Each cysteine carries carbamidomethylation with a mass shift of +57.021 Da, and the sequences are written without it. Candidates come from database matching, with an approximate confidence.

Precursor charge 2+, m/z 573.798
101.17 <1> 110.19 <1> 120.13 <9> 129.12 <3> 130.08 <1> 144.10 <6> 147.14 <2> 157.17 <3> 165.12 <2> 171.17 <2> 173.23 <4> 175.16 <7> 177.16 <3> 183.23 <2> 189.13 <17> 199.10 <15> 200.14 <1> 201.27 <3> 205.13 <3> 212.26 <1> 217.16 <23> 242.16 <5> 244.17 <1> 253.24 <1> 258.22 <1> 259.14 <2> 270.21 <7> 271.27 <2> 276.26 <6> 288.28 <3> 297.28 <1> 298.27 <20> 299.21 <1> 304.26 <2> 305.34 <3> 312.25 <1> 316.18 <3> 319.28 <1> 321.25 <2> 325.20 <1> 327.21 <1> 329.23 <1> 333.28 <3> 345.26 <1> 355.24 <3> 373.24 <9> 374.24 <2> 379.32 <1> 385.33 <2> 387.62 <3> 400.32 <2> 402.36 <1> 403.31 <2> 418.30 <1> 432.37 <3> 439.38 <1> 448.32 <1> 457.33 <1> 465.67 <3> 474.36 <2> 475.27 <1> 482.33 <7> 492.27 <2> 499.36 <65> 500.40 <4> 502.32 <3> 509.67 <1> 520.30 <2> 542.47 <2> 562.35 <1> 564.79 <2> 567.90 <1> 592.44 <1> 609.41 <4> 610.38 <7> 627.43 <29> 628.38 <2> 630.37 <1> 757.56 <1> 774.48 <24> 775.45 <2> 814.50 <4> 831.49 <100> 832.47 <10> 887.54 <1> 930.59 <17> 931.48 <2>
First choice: DTVGFQPNLR
Confidence: near certain
Other contenders: n/a
Modified residues: none | Molecular formula: C50H79N15O16 | Cleavages seen: 6 of 9 | Measured neutral mass: 1145.581 Da | Residues the ladder does not order: D1-T2, P7-L9
Peaks accounted for:
175.16  y1 +R
499.36  y4 +PNL
627.43  y5 +Q
774.48  y6 +F
831.49  y7 +G
930.59  y8 +V
217.16  b2 +DT
316.18  b3 +V
373.24  b4 +G
157.17  y1-H2O
270.21  y2-H2O
482.33  y4-NH3
609.41  y5-H2O
610.38  y5-NH3
814.50  y7-NH3
199.10  b2-H2O
298.27  b3-H2O
355.24  b4-H2O
502.32  b5-H2O
189.13  a2
492.27  a5
120.13  F immonium
374.24  b4 M+1
500.40  y4 M+1
628.38  y5 M+1
775.45  y6 M+1
832.47  y7 M+1
931.48  y8 M+1

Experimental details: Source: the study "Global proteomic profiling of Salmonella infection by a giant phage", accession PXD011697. Conditions of this sample: organism: Salmonella enterica serovar Typhimurium; material: cells; medium: M9CA medium with glucose. The protease used was trypsin. MS/MS acquired on Orbitrap Fusion Lumos. Fragment m/z values are accurate only to about 0.5.